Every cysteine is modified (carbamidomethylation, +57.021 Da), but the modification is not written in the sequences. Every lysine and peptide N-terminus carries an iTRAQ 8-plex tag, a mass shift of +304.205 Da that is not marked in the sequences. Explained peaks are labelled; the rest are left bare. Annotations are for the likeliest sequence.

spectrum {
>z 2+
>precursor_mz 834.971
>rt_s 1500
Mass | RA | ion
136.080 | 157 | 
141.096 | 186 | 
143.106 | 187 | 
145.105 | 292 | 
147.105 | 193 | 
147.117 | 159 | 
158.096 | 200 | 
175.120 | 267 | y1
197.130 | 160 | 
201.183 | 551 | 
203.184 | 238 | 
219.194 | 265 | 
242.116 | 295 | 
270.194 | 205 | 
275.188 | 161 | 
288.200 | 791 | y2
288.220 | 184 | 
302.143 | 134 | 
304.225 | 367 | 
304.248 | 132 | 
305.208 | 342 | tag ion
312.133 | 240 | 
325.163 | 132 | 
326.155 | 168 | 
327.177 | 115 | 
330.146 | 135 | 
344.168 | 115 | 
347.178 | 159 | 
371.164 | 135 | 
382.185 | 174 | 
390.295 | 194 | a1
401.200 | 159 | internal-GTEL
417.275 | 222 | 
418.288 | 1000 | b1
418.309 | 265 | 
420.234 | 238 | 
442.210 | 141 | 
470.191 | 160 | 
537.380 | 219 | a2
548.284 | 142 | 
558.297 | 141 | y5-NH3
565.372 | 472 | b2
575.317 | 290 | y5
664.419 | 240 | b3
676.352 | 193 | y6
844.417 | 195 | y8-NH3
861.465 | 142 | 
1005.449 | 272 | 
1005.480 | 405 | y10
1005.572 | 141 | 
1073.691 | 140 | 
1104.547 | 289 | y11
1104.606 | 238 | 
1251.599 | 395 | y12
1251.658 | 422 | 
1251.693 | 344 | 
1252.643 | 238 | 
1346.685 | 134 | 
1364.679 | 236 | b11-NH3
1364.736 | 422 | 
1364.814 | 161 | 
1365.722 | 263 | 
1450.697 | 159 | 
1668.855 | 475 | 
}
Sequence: IFVGSNATGTELR
Conf.: very strong, 99%
Modifications: only the fixed ones | Monoisotopic mass: 1667.9149 Da | Backbone bonds with an ion: 7 of 12 | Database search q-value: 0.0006 | Protein match: Synaptotagmin-2 (Syt2, P29101) | Species: Rattus norvegicus | Observed mass: 1667.927 Da

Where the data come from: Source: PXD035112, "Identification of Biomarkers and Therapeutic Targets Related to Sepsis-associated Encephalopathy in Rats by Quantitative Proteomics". The sample material stems from Rattus norvegicus. Sample conditions: strain: Sprague-Dawley; material: whole brain tissue; time: 24 h after surgery; mixed groups: cecal ligation and puncture sepsis and sham surgery. Enzyme used for proteolysis: trypsin. Measurements were performed with TripleTOF 5600 as the instrument.